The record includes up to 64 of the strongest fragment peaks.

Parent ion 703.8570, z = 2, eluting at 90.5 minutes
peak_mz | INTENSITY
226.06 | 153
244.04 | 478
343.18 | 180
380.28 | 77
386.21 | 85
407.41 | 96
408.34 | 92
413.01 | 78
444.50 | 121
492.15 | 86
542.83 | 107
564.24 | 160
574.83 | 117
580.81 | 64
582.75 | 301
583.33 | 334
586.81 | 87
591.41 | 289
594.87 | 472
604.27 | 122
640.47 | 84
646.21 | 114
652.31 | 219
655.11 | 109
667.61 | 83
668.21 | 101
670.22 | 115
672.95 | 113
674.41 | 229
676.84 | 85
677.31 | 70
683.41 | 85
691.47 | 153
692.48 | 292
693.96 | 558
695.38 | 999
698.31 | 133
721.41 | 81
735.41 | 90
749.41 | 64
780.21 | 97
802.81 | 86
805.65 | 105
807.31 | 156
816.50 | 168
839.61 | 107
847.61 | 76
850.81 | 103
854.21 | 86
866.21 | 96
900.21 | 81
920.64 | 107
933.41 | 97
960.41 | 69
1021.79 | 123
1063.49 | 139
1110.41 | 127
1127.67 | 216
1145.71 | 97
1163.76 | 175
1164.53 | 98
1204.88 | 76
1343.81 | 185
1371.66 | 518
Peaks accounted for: 244.04: y2 | 343.18: y3 | 386.21: b4 | 444.50: y4 | 591.41: y5 | 594.87: y11-H2O^2 | 674.41: y6-H2O | 692.48: y6 | 698.31: b7-NH3 | 805.65: y7 | 816.50: b8 | 920.64: y8 | 1021.79: y9 | 1145.71: b11-H2O | 1163.76: b11
ID: AEGQTDLTFTVPK, almost certain, 99%
Modified residues: none
Monoisotopic mass: 1405.7089 Da
Error: -6.7 ppm
Intensity explained: 29%
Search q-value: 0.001
Protein: Aspartokinase (lysC, A0A975GLU2)
Position in protein: 299-311
Species: Desulfonema magnum
Stretches of unproven order: A1-Q4, P12-K13

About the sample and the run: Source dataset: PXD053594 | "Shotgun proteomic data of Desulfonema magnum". Sample species: Desulfonema magnum str. Montpellier. Recorded for this sample: material: cells; medium: propionate; extract: whole-cell lysate, in-solution tryptic digest (shotgun). Digestion was done with trypsin. MS instrument: Bruker Daltonics amaZon series. Fragment masses are of low resolution, good to about 0.5 m/z.